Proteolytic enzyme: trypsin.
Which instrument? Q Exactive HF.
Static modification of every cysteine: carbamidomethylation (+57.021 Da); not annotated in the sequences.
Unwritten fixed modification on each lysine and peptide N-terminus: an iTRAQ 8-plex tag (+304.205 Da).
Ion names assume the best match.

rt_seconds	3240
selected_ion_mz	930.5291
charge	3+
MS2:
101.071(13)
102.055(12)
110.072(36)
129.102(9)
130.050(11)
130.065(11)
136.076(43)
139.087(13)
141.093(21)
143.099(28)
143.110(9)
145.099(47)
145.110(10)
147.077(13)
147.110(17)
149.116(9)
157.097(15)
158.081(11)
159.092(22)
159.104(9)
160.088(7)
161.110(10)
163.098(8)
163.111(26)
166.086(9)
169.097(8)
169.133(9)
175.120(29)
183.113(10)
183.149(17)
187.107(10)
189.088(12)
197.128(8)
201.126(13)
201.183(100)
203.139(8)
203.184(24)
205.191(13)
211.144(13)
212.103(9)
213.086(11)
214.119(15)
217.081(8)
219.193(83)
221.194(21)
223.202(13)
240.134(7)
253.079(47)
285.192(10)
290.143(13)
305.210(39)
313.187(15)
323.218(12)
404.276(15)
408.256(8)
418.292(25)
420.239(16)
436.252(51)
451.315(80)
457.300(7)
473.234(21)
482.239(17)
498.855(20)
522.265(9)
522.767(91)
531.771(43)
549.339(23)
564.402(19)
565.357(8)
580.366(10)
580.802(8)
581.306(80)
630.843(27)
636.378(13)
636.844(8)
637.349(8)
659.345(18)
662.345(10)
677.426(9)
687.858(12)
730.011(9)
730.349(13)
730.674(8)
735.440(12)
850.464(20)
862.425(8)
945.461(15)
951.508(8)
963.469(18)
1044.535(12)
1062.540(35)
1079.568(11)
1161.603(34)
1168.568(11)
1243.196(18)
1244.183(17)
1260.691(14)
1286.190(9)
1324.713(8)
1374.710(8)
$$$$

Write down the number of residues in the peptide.
Number of residues: 16.

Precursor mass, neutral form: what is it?
Using (m/z − 1.00728) × 3, the mass is 2788.565 Da.

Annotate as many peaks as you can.
y1	451.315
b1	436.252
intact tag	305.210
b7-NH3	1062.540
b15-NH3++	1161.603
b2	549.339
b5	850.464
y3++	498.855
y2	564.402
imm(Q)	101.071
b3	636.378
imm(E)	102.055
b4	735.440
b7	1079.568
y6++	677.426
a1	408.256
b6	951.508

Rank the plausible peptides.
MISVDTQLEDEIDKLK 99%